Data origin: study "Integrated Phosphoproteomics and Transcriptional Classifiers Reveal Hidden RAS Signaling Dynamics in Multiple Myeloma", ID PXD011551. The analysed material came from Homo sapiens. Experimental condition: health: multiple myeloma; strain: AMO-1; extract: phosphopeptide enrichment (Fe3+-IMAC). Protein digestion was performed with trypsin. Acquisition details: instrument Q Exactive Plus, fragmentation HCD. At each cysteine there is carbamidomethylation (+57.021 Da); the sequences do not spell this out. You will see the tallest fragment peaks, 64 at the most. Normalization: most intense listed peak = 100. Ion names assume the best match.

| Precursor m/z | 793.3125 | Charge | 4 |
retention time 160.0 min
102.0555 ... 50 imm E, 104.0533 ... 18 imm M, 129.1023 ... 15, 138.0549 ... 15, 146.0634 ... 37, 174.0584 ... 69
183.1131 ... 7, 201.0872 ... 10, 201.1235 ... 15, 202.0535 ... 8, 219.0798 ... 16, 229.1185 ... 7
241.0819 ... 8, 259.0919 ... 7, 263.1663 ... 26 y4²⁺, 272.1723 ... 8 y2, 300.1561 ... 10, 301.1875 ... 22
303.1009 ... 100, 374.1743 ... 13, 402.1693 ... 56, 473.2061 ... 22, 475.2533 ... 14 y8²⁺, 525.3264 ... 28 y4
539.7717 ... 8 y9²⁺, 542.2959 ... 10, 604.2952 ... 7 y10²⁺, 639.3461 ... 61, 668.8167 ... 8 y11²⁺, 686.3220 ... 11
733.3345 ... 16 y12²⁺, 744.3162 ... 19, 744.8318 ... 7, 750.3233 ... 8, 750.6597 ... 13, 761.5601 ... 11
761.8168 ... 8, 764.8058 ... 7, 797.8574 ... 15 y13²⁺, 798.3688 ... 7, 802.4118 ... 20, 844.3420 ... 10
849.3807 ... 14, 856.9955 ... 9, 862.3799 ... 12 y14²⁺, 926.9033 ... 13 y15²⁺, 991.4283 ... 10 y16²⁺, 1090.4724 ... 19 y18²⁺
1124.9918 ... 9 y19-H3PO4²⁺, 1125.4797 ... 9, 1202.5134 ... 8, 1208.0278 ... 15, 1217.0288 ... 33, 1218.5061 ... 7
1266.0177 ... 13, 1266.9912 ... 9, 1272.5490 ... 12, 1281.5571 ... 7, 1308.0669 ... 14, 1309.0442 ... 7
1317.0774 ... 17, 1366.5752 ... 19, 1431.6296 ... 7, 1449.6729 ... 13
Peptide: MEVAEPS[Phospho]S[Phospho]PTEEEEEEEEHSAEPRPR, firm
Modified residues: phosphorylation on S7 and phosphorylation on S8
Chemical formula: C122H190N34O59P2S
Theoretical neutral mass: 3169.2108 Da
Precursor mass error: +3.2 ppm
Share of listed intensity explained: 24%
Protein match: BRISC and BRCA1-A complex member 1 (BABAM1, Q9NWV8)
Location: 1-26
Precursor neutral mass: 3169.221 Da
Order taken from the database: M1-S8, P9-T10, H19-E22, P23-R24, P25-R26